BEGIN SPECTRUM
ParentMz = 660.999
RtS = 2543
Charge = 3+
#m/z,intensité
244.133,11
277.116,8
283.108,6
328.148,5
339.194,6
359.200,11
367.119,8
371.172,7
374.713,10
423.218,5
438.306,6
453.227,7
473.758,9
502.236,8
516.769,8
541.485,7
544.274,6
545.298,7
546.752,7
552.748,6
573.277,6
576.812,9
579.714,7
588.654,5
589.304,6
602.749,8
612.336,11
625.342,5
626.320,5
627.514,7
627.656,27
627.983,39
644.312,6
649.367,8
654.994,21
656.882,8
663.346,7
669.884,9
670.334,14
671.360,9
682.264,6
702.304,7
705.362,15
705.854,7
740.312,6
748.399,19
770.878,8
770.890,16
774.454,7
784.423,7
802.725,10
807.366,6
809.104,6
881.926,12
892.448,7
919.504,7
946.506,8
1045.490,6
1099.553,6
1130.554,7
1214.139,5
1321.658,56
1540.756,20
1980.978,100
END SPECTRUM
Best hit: TPEIMADAAYGIFNKPSR - fairly high, 90%
PTMs: none
Intensity explained: 40%
Cleavages seen: 7 of 17
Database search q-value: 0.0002
From protein: Short chain dehydrogenase (CCNA_00405, A0A0H3C4I2)
Organism: Caulobacter vibrioides
Observed mass: 1979.975 Da
Order not fixed by the main ion series: T1-E3, A6-D7, A9-I12, F13-K15, P16-R18
Assigned peaks: 359.200 y3, 748.399 y6, 374.713 y6++, 576.812 y10++, 612.336 y11++, 705.362 y13++, 1540.756 y14, 770.878 y14++, 328.148 b3, 1321.658 y12-NH3, 423.218 b4-H2O, 654.994 precursor-H2O+++, 1980.978 precursor

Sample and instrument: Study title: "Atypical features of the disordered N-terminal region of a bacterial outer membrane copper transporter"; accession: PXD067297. Biological source: Caulobacter vibrioides NA1000. Cleavage enzyme: trypsin. The mass spectrometer used for acquisition was timsTOF Pro.